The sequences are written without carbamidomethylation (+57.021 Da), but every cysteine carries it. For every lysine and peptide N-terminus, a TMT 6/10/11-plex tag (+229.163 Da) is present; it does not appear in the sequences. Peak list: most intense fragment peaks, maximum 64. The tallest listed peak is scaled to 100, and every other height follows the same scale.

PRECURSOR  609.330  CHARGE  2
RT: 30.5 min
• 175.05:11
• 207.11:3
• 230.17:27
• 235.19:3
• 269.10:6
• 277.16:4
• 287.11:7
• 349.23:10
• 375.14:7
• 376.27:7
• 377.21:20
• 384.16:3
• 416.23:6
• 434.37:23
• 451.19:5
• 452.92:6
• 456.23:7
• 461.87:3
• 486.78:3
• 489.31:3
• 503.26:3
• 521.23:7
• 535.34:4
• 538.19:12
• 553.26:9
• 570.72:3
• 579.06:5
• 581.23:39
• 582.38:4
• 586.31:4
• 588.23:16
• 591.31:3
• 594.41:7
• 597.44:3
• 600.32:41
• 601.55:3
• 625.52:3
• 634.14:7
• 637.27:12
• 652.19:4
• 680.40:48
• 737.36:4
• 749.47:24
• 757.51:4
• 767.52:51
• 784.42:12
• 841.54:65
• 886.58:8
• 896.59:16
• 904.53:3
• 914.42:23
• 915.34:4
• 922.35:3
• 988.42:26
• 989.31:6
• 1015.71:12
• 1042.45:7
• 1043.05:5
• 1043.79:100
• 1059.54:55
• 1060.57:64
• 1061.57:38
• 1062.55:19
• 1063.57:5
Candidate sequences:
* FGFVSFER: almost certain
Monoisotopic mass: 1216.6443 Da
Cleavages seen: 7 of 7
Precursor neutral mass: 1216.645 Da
Termini: one end was not made by the enzyme
Order not fixed by the main ion series: none
Interpreted peaks: y1 at 175.05, y2-NH3 at 287.11, a1 at 349.23, b1 at 377.21, b2-H2O at 416.23, b2 at 434.37, y3 at 451.19, y4-NH3 at 521.23, y4 at 538.19, a3 at 553.26, b3 at 581.23, b3 isotope at 582.38, precursor-H2O(2+) at 600.32, y5 at 637.27, b4 at 680.40, b5-H2O at 749.47, b5 at 767.52, y6 at 784.42, y7 at 841.54, a6 at 886.58, b6-H2O at 896.59, b6 at 914.42, b6 isotope at 915.34

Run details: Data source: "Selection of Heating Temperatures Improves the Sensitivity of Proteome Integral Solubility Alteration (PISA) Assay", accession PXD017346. The sample was obtained from Homo sapiens. Sample details: material: cell line lysate. The proteins underwent trypsin digestion. Instrument and fragmentation method: Orbitrap Fusion, CID. Expect fragment mass errors of up to 0.5 m/z.